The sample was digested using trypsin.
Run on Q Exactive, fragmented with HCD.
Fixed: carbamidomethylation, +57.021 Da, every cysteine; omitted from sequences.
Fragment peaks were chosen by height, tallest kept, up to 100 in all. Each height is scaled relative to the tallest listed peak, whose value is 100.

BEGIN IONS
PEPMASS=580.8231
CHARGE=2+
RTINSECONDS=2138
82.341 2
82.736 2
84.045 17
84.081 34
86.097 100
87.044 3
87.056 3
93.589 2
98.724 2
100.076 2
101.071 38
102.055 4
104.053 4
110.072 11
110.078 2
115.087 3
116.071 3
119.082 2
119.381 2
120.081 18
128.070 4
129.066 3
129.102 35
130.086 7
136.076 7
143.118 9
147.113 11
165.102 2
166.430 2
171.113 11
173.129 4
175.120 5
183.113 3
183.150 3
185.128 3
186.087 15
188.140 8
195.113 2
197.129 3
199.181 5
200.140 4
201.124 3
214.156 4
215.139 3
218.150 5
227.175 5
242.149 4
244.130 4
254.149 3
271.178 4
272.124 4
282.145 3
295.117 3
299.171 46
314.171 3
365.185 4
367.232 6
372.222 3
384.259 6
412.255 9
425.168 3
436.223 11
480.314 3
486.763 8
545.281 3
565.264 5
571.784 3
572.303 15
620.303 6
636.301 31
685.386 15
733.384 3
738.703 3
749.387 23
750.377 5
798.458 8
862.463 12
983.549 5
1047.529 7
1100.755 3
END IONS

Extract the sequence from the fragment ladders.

Precursor record: m/z 580.8231 | charge 2+ | neutral mass 1159.632 Da.

We read the y series from the C-terminus, starting from water plus a proton (19.018):
y1 147.113: +128.095 = K
y2 218.150: +71.037 = A
y3 365.185: +147.035 = M(+15.99)
y4 436.223: +71.038 = A
y5 565.264: +129.041 = E
y6 636.301: +71.037 = A
y7 749.387: +113.086 = L/I
y8 862.463: +113.076 = L/I
Going from the last y ion to the whole peptide (MH+): 298.18 = a gap of unknown composition

b fragments, read from the N-terminus, starting with one proton (1.007):
b2 171.113: +170.106 = possibly A + V, or G + L/I
b3 299.171: +128.058 = Q
b4 412.255: +113.084 = L/I

Putting the steps together: [170.106]QLLAEAM(+15.99)AK. This is not a full sequence. Read L as L or I.

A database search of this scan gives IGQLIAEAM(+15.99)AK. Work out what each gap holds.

170.106 = IG (calculated 170.106)
Total: 1159.627 Da calculated, 1159.632 Da from the precursor.

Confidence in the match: almost certain, 99%
Interpreted peaks:
- immonium E-H2O, 84.045
- immonium K-NH3, 84.081
- immonium L/I, 86.097
- immonium Q, 101.071
- immonium E, 102.055
- immonium M, 104.053
- y1-H2O, 129.102
- y1-NH3, 130.086
- a2, 143.118
- y1, 147.113
- b2, 171.113
- int. IA, 185.128
- int. GQ, 186.087
- int. LI-CO, 199.181
- y2-H2O, 200.140
- y2-NH3, 201.124
- int. QL-CO, 214.156
- y2, 218.150
- int. LI, 227.175
- int. QL, 242.149
- a3, 271.178
- int. AEA, 272.124
- b3-NH3, 282.145
- b3, 299.171
- int. IAE, 314.171
- y3, 365.185
- y4-CH4SO, 372.222
- a4, 384.259
- b4, 412.255
- y4, 436.223
- y9-H2O++, 486.763
- y5, 565.264
- precursor-NH3++, 572.303
- y6, 636.301
- y7-CH4SO, 685.386
- y7, 749.387
- y8, 862.463
- y10-CH4SO, 983.549